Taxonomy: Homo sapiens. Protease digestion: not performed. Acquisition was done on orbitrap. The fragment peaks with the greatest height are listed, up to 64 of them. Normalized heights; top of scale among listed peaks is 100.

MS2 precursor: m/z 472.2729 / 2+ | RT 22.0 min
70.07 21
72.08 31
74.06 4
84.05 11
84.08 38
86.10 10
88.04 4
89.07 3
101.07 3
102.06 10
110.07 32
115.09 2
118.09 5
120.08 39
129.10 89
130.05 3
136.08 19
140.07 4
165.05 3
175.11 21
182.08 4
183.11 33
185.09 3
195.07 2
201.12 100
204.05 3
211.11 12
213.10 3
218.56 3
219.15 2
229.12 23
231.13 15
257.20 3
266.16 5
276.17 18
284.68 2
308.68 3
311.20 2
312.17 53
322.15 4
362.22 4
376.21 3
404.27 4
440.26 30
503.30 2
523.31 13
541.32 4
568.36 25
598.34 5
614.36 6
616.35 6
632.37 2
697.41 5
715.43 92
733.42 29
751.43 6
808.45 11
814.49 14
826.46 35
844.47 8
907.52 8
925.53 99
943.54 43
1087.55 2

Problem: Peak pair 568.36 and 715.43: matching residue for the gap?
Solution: Subtraction gives 147.07, which matches the residue mass of phenylalanine (F) (147.07).

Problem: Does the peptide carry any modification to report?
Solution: No modifications to list.

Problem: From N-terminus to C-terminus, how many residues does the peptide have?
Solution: Residue count: 8.

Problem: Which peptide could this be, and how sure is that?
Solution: EVFKKHGV - very strong, 99%

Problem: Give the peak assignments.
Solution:
- imm V, 72.08
- imm E-H2O, 84.05
- imm K-NH3, 84.08
- a1, 102.06
- imm H, 110.07
- y1, 118.09
- imm F, 120.08
- y2, 175.11
- a2, 201.12
- b2-H2O, 211.11
- b2, 229.12
- int KK, 257.20
- int KH, 266.16
- y5-NH3 2+, 276.17
- y5 2+, 284.68
- y3, 312.17
- b6-H2O 2+, 376.21
- int FKK, 404.27
- y4, 440.26
- int FKKH, 541.32
- y5, 568.36
- b5-H2O, 614.36
- y6, 715.43
- b6-H2O, 751.43
- b7-H2O, 808.45
- y7, 814.49
- b7, 826.46
- p, 943.54